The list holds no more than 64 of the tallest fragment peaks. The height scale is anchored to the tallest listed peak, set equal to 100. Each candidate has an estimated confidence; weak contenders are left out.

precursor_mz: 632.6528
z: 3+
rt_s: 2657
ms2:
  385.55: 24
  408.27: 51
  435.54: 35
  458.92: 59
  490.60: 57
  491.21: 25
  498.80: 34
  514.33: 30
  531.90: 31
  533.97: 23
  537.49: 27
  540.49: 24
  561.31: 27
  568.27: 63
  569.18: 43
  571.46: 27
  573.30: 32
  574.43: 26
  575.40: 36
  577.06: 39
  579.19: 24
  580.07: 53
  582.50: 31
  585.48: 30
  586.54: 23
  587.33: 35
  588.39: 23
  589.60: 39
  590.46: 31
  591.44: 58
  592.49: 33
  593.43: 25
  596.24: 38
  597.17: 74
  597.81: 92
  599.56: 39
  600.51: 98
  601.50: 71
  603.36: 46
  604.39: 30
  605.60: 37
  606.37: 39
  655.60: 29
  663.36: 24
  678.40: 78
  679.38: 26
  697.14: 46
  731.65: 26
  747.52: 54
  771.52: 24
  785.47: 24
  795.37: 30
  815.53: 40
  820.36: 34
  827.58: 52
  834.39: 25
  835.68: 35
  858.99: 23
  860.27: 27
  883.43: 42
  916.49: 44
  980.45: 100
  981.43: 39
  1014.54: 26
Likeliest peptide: R(+6)VLSSEHTPWESGNER(+6), 75%
Precursor neutral mass: 1894.937 Da
Assigned peaks: b_7++ 408.27, b_8++ 458.92, y_8++ 490.60, y_5 568.27, b_10++ 600.51, b_6 678.40, b_6 M+1 679.38, b_7 815.53, y_7 883.43, b_8 916.49, y_8 980.45, y_8 M+1 981.43

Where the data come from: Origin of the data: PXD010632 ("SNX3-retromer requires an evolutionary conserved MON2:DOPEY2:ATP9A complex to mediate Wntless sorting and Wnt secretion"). This sample is of Homo sapiens origin. Experimental condition: strain: RPE-1; material: cell lysate; extract: GFP nanotrap immunoprecipitation; silac channels: GFP (light), GFP-SNX3 (medium), GFP-SNX12 (heavy). Proteins were digested with trypsin. The instrument was LTQ Orbitrap Velos, and the fragmentation method was CID. Fragment m/z values are accurate only to about 0.5.